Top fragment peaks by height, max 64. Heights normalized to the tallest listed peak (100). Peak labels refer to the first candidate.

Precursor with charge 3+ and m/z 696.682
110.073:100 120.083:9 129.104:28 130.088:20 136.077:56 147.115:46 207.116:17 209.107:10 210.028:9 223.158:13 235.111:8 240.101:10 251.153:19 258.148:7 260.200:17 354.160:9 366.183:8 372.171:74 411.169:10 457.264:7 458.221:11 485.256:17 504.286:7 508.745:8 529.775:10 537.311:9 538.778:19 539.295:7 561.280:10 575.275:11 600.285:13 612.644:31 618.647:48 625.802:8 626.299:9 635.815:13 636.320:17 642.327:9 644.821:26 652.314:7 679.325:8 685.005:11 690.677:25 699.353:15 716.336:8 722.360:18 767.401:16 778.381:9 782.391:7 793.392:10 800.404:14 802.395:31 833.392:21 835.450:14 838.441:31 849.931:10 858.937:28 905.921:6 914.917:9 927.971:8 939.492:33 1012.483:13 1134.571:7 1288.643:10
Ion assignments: 110.073 = imm. H | 129.104 = y1-18 | 130.088 = y1-17 | 136.077 = imm. Y | 147.115 = y1 | 207.116 = a2 | 209.107 = int. AH | 223.158 = int. HL-28 | 235.111 = b2 | 251.153 = int. HL | 260.200 = y2 | 354.160 = b3-18 | 366.183 = int. HLD | 372.171 = b3 | 457.264 = a4 | 485.256 = b4 | 529.775 = y9-18^2 | 537.311 = y4 | 538.778 = y9^2 | 575.275 = b10^2 | 600.285 = b5 | 618.647 = y16^3 | 625.802 = b11^2 | 626.299 = b11^2 13C | 635.815 = y11-18^2 | 636.320 = y11-18^2 13C | 642.327 = y17^3 | 644.821 = y11^2 | 652.314 = b12-18^2 | 690.677 = precursor-18^3 | 699.353 = b6 | 767.401 = y6 | 782.391 = b7-18 | 793.392 = y14-18^2 | 800.404 = b7 | 802.395 = y14^2 | 833.392 = b15^2 | 838.441 = y7 | 849.931 = y15-18^2 | 858.937 = y15^2 | 905.921 = b16-18^2 | 914.917 = b16^2 | 939.492 = y8 | 1012.483 = b9 | 1288.643 = y11
First choice: YAHLDVTPDHTATENYLK
Reliability: 99%
Molecular formula: C93H138N24O31
Calculated monoisotopic mass: 2086.9960 Da
Explained intensity: 82%
Bonds covered: 15 of 17
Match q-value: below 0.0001
Measured neutral mass: 2087.024 Da
Stretches of unproven order: P8-D9, T13-E14

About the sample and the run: Recorded for this sample: material: bacterial cells; medium: meat simulation medium; time: exponential growth phase. enzyme=trypsin. The mass spectrometer used was Q Exactive HF-X, with HCD as the fragmentation method.